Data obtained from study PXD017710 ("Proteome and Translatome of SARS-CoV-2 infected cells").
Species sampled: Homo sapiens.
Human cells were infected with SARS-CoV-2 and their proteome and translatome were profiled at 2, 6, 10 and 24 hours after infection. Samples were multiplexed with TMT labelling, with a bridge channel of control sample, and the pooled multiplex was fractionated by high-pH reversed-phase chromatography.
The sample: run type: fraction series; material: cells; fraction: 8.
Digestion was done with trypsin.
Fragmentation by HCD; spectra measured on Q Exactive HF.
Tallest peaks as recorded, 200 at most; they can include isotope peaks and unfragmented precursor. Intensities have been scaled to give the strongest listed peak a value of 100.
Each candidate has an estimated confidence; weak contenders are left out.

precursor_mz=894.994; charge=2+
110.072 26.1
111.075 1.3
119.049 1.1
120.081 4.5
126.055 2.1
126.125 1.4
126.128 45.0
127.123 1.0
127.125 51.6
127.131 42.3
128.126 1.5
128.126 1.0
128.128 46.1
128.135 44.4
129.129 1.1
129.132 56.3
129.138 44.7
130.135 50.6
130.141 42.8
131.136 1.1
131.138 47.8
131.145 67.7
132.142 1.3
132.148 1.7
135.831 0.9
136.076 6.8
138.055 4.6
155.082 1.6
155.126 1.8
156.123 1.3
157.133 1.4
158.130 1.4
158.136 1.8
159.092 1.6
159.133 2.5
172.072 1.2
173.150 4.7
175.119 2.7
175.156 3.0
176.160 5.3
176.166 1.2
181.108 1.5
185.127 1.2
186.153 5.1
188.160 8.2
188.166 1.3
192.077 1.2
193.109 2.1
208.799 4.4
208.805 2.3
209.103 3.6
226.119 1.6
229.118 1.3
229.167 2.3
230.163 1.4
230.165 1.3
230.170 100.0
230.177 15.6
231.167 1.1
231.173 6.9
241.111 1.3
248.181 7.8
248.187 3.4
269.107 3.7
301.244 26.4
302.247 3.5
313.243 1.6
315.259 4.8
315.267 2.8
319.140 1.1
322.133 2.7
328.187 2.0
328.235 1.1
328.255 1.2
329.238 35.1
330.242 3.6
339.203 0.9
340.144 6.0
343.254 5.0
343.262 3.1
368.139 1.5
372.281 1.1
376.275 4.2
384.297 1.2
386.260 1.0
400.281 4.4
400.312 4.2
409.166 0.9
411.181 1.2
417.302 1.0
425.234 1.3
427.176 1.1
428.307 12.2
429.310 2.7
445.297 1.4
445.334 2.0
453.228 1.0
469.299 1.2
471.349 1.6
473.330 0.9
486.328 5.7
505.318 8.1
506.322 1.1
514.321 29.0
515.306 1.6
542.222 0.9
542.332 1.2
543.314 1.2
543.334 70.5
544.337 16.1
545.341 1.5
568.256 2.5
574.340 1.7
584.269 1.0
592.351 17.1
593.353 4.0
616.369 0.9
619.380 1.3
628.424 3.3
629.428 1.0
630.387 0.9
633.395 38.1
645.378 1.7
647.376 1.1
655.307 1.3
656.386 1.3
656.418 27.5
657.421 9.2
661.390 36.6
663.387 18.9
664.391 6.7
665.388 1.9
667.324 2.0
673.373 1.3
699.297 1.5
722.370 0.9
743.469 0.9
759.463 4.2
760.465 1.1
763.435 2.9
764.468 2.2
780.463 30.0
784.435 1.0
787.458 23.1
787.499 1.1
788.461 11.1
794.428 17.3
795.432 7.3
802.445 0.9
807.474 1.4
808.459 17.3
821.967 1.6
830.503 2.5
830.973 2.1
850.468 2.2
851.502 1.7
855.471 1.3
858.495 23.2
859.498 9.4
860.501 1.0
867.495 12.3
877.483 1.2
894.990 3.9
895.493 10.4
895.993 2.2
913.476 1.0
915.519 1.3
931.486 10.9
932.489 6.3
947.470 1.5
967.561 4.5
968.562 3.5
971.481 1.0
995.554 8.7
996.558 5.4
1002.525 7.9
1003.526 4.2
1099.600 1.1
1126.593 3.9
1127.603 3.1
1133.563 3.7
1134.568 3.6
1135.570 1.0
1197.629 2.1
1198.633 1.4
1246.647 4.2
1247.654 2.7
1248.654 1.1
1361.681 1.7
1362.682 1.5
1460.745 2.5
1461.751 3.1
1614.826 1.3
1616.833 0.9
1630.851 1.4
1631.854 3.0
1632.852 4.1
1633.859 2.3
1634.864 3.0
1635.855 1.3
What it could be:
- [+229.1629]-VVDLMAHMASK[+229.1629]E - very strong, 99%
Mods: a TMT 6/10/11-plex tag on the N-terminus and a TMT 6/10/11-plex tag on K11 | Chemical formula: C72[13C]8H135N17[15N]2O22S2 | Monoisotopic mass: 1787.9680 Da | Cleavages seen: 10 of 11 | Source protein: Glyceraldehyde-3-phosphate dehydrogenase (GAPDH, P04406) | Protein positions: 324-335 | Order taken from the database: K11-E12
Assignments: immonium H 110.072, immonium H+i 111.075, reporter 126.125, reporter 126.128, reporter 127.123, reporter 127.125, reporter 127.131, reporter 128.126, reporter 128.126, reporter 128.128, reporter 128.135, reporter 129.129, reporter 129.132, reporter 129.138, reporter 130.135, reporter 130.141, reporter 131.136, reporter 131.138, reporter 131.145, reporter+i 132.142, reporter+i 132.148, internal AH-28 181.108, internal AH 209.103, internal DL 229.118, whole tag 230.170, whole tag+i 231.173, internal HM-28 241.111, internal HM 269.107, a(1) 301.244, a(1)+i 302.247, internal VDL 328.187, b(1) 329.238, b(1)+i 330.242, internal MAH 340.144, a(2) 400.312, internal AHMA 411.181, internal SK[+229.1629]-28 417.302, internal HMAS 427.176, b(2) 428.307, b(2)+i 429.310, internal SK[+229.1629] 445.297, internal LMAH 453.228, y(2) 505.318, y(2)+i 506.322, b(3) 543.334, b(3)+i 544.337, b(3)+2i 545.341, y(3)-18 574.340, y(3) 592.351, y(3)+i 593.353, a(4) 628.424, a(4)+i 629.428, y(4)-18 645.378, internal MASK[+229.1629] 647.376, b(4) 656.418, b(4)+i 657.421, y(4) 663.387, y(4)+i 664.391, y(4)+2i 665.388, a(5) 759.463, a(5)+i 760.465, b(5) 787.458, b(5)+i 788.461, y(5) 794.428, y(5)+i 795.432, a(6) 830.503, b(6) 858.495, b(6)+i 859.498, b(6)+2i 860.501, parent(2+) 894.990, y(6)-18 913.476, y(6) 931.486, y(6)+i 932.489, a(7) 967.561, a(7)+i 968.562, b(7) 995.554, b(7)+i 996.558, y(7) 1002.525, y(7)+i 1003.526, b(8) 1126.593, b(8)+i 1127.603, y(8) 1133.563, y(8)+i 1134.568, y(8)+2i 1135.570, b(9) 1197.629, b(9)+i 1198.633, y(9) 1246.647, y(9)+i 1247.654, y(9)+2i 1248.654, y(10) 1361.681, y(10)+i 1362.682, y(11) 1460.745, y(11)+i 1461.751